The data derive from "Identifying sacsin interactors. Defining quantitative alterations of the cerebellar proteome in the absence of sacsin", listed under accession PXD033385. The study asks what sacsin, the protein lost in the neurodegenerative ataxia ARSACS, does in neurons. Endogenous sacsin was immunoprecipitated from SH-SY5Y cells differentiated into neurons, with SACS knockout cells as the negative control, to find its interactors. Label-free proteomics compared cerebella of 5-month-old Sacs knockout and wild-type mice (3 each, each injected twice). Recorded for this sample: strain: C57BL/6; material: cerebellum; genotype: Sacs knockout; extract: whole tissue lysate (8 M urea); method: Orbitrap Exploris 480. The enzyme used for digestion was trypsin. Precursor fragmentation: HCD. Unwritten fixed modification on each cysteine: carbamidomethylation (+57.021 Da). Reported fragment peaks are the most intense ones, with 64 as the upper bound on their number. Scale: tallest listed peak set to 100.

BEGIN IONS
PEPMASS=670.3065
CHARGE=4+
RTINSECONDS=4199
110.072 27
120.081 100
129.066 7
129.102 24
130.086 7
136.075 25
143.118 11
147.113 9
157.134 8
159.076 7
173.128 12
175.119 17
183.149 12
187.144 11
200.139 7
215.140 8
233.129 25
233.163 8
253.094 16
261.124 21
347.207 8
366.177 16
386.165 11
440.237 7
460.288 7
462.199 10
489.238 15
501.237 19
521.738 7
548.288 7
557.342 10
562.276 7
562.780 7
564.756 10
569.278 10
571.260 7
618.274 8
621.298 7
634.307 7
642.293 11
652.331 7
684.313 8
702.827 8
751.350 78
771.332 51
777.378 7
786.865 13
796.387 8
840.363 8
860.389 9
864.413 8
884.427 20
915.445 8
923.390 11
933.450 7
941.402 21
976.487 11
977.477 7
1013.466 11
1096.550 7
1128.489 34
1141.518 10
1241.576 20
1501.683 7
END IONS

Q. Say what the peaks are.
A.
- 120.081: Imm-F
- 751.350: y12^2
- 771.332: b6
- 1128.489: y9
- 110.072: Imm-H
- 136.075: Imm-Y
- 233.129: PY-CO internal
- 941.402: b8-H2O
- 261.124: PY internal
- 884.427: y7
- 1241.576: y10
- 501.237: y12^3
- 175.119: y1
- 366.177: b3
- 253.094: b2
- 489.238: PYID internal
- 786.865: y13^2
- 1013.466: y8
- 642.293: b5
- 386.165: b6^2
- 564.756: y9^2
- 569.278: y4
- 860.389: y14^2
- 618.274: PYIDE internal
- 702.827: y11^2
- 840.363: b7-H2O
- 684.313: y5
- 621.298: y10^2
- 1501.683: y12
- 440.237: y3

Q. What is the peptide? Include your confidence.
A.
- DHLFEESTFAPYIDELSDEQHR: 99%

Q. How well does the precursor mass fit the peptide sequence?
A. Compared with the calculated m/z (670.3056), the error amounts to +1.4 ppm.